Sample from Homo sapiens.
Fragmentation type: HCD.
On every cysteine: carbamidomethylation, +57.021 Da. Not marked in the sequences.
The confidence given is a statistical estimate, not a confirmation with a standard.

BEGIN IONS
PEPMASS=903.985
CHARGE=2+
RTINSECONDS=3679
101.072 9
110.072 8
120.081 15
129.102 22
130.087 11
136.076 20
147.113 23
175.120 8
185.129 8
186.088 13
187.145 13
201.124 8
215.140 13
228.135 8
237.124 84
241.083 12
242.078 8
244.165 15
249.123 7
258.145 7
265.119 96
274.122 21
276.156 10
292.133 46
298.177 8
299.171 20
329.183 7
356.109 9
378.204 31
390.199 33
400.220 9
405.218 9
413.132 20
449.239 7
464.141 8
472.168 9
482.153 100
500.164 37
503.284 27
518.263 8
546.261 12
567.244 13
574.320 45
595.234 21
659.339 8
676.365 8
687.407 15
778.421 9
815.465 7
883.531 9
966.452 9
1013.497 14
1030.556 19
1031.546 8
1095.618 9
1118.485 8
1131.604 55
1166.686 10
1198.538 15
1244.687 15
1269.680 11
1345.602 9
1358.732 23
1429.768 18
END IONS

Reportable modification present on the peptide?
No, there is none to report.

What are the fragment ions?
265.119 b2 | 237.124 a2 | 1131.604 y10 | 574.320 y5 | 390.199 y3 | 378.204 b3 | 503.284 y4 | 1358.732 y12 | 147.113 y1 | 129.102 y1-H2O | 299.171 int(LAN) | 136.076 immonium Y | 1030.556 y9 | 1429.768 y13 | 687.407 y6 | 1244.687 y11 | 187.145 int(LT-CO) | 215.140 int(LT) | 186.088 int(AN) | 546.261 b5-NH3 | 130.087 y1-NH3 | 276.156 y2 | 101.072 immonium Q | 400.220 int(ANLT) | 185.129 int(LA) | 676.365 b6 | 228.135 int(NL) | 659.339 b6-NH3 | 815.465 y7 | 449.239 b4 | 329.183 int(NLT) | 258.145 y2-H2O

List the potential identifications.
TYLANLTQSQIALNEK - very high, 99%

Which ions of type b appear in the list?
b2, b3, b4 and b6.

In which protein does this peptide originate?
Eukaryotic translation initiation factor 3 subunit F (EIF3F, O00303), residues 338 to 353.

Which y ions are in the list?
y1, y2, y3, y4, y5, y6, y7, y9, y10, y11, y12 and y13.